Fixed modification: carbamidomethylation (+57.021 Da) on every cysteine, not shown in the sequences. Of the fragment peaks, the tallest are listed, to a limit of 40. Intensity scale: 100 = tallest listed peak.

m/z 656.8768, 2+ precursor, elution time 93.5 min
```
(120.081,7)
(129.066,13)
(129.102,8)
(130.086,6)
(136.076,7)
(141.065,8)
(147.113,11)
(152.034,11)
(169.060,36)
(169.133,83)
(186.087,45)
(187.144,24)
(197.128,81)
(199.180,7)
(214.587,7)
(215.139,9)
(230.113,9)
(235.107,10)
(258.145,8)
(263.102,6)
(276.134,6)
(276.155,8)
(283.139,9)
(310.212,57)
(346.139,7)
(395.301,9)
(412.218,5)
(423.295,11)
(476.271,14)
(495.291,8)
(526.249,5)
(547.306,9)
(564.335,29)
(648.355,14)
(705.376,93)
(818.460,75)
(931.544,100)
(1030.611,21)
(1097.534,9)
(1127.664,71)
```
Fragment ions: y1 +K at 147.113, y2 +E at 276.155, y4 +SI at 476.271, y5 +A at 547.306, y6 +T at 648.355, y7 +G at 705.376, y8 +I at 818.460, y9 +L at 931.544, y10 +V at 1030.611, y11 +P at 1127.664, y11++ at 564.335, b2 +GQ at 186.087, b3 +P at 283.139, b5 +VL at 495.291, y1-H2O at 129.102, y1-NH3 at 130.086, y2-H2O at 258.145, b2-NH3 at 169.060, int PV-CO at 169.133, int PV at 197.128, int GTA at 230.113, int PVL at 310.212, int PVLI at 423.295
Rank 1: GQPVLIGTASIEK (confidence 99%)
Mass error: -0.6 ppm | Bond coverage: 10 of 12 | Measured neutral mass: 1311.739 Da

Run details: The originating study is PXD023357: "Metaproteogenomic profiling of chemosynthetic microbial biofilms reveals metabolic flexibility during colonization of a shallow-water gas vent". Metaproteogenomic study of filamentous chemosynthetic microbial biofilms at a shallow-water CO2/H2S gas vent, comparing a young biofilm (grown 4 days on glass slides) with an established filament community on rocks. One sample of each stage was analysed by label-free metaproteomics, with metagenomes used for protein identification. Experimental condition: organism: microbial mat metagenome (Epsilon- and Gammaproteobacteria); material: filamentous microbial biofilm; setting: shallow-water marine gas vent, about 3 m depth; extract: total protein, Laemmli buffer and urea, in-gel trypsin digest; method: label-free nanoLC-MS/MS, C18, Q Exactive HF, data-dependent acquisition. Digestion: trypsin.